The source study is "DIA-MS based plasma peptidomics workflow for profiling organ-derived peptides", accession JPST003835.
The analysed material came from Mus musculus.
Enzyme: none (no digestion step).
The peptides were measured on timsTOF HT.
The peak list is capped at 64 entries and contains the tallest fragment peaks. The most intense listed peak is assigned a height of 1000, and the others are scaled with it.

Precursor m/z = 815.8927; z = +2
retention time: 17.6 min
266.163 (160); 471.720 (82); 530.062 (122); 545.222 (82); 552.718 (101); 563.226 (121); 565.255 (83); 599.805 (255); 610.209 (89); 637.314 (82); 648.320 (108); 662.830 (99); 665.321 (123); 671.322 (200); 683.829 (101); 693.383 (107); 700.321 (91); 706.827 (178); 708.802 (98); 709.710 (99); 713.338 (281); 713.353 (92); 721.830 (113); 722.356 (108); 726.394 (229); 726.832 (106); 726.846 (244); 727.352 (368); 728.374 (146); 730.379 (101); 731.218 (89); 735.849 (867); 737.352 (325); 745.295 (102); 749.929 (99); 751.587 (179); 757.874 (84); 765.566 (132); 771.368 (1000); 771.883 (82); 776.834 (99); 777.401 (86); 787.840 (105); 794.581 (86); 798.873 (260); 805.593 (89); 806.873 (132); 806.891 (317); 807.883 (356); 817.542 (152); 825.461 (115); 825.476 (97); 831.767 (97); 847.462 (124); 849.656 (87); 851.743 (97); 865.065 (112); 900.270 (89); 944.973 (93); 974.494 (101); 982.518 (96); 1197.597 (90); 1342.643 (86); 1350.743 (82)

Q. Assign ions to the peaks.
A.
m/z 563.226: y6
m/z 266.163: b2
m/z 726.394: b6
m/z 825.461: b7
m/z 1197.597: b10
m/z 671.322: b12(2+)
m/z 735.849: b13(2+)
m/z 771.368: b14(2+)
m/z 545.222: y6-18
m/z 726.846: b13-18(2+)
m/z 806.891: prec-18(2+)
m/z 727.352: b13-18(2+) 13C

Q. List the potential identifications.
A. HKAFLEVNEEGSEAA
Confidence in the match: secure, 99%

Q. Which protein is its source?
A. Antithrombin-III (Serpinc1, P32261), residues 402 to 416 (other genes whose proteins hold it: 1).

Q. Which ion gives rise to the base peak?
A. At m/z 771.368: b14(2+), corresponding to the first 14 residues (HKAFLEVNEEGSEA), charge 2+.

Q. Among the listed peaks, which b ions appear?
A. b2, b6, b7, b10, b12, b13 and b14.

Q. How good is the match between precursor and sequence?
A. The m/z calculates to 815.8890, so the error is +4.5 ppm.